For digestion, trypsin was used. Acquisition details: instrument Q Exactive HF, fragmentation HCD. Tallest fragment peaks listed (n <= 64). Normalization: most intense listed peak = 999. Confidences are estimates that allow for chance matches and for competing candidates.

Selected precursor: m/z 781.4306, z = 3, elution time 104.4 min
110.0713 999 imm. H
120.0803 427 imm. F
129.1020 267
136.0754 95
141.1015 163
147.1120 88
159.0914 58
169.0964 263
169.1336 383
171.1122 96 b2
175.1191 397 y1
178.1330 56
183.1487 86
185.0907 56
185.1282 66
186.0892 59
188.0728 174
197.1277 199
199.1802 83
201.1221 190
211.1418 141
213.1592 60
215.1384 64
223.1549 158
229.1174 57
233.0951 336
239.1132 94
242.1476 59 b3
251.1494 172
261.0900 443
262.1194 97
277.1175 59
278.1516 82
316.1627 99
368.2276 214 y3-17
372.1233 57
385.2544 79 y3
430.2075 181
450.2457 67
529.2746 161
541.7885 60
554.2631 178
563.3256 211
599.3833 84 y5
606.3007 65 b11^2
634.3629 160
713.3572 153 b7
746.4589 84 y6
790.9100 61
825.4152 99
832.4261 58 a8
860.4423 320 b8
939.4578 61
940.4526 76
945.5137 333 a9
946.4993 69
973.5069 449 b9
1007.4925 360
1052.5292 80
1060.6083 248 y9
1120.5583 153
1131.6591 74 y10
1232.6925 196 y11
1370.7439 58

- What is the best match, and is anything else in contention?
  LGAAERDFIHTASINFLTPLR (confidence 0.99)

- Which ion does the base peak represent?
  m/z 110.0713 represents imm. H, namely the immonium ion of histidine.

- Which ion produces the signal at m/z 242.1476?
  What appears at m/z 242.1476 is b3, namely the first 3 residues (LGA), charge 1+.

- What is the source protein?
  BAR domain-containing protein (SH3GLB2, A0ABI8AJJ3), residues 125 to 145.

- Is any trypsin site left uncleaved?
  1 left uncut: after R6.